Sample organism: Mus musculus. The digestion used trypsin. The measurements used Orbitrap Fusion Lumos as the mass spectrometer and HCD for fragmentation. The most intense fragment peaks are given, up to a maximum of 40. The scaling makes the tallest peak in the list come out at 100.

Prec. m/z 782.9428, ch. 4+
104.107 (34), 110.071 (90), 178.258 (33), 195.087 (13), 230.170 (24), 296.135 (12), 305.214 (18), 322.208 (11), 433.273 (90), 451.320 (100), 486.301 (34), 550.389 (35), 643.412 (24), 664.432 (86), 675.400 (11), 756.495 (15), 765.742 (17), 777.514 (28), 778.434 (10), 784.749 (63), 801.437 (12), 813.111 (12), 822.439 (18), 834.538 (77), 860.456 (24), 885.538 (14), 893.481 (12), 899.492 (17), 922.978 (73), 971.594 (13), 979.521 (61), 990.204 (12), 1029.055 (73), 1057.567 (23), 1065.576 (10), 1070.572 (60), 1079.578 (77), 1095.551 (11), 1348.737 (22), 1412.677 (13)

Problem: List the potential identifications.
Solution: [TMTpro]-QPLLEAC[Carbamidomethyl]DTLRQDLVTHGINVK[TMTpro]
Chance of being right: 99%

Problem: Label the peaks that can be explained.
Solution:
451.320: y1
433.273: b1
110.071: Imm-H
664.432: y3
834.538: y5
1079.578: b16^2+
1029.055: b15^2+
922.978: b13^2+
784.749: b18^3+
979.521: b14^2+
1070.572: b16-H2O^2+
550.389: y2
486.301: y6^2+
777.514: y4
860.456: b20^3+
643.412: b3
1348.737: y21^2+
822.439: b19^3+
305.214: cleaved tag
765.742: b17^3+
899.492: y21^3+
756.495: b4
885.538: b5
195.087: int. HG
971.594: y6
801.437: b11^2+
893.481: b21^3+
296.135: int. THG
778.434: parent-H2O^4+

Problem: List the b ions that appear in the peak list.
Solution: b1, b3, b4, b5, b11, b13, b14, b15, b16, b17, b18, b19, b20 and b21.

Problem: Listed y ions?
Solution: y1, y2, y3, y4, y5, y6 and y21.